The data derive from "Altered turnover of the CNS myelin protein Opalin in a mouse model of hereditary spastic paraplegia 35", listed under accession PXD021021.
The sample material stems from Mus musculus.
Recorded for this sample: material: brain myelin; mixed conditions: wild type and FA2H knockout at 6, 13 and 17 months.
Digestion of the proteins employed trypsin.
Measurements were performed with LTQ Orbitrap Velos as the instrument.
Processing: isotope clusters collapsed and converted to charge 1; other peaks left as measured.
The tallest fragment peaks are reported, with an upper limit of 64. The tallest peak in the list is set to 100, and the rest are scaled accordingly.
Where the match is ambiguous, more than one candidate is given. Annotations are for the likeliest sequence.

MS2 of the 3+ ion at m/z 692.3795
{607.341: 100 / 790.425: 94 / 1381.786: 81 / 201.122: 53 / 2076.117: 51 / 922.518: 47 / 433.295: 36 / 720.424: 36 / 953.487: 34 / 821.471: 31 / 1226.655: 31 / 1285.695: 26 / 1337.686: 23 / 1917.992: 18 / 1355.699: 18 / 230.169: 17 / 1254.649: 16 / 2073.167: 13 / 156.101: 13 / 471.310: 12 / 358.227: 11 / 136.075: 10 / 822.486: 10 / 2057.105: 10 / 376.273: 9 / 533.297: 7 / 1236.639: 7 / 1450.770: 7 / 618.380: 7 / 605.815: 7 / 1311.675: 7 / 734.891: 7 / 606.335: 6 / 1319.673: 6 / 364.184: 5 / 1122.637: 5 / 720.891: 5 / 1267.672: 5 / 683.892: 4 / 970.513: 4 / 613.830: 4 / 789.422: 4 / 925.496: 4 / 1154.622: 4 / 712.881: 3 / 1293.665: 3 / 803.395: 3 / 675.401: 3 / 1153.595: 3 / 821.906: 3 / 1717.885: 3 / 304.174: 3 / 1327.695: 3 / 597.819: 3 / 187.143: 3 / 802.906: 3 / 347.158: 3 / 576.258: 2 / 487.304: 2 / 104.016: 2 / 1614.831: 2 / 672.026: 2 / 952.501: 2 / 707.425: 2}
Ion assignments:
y3: 607.341
b5: 790.425
y6: 922.518
y2: 433.295
y4: 720.424
b6: 953.487
y5: 821.471
a8: 1226.655
y8: 1285.695
b9-H2O: 1337.686
b9: 1355.699
tag ion: 230.169
b8: 1254.649
b2: 471.310
b1: 358.227
immonium Y: 136.075
y1: 376.273
b8-H2O: 1236.639
b10-H2O: 1450.770
b3: 618.380
b10²⁺: 734.891
internal YK(lac): 364.184
y7: 1122.637
a6: 925.496
b4: 675.401
b7: 1153.595
y12: 1717.885
y3²⁺: 304.174
a9: 1327.695
y11²⁺: 802.906
Hits:
1) (tmt)-QIFGDYK(lac)TTIC(pam)GK(tmt), 0.75
Precursor neutral mass: 2074.117 Da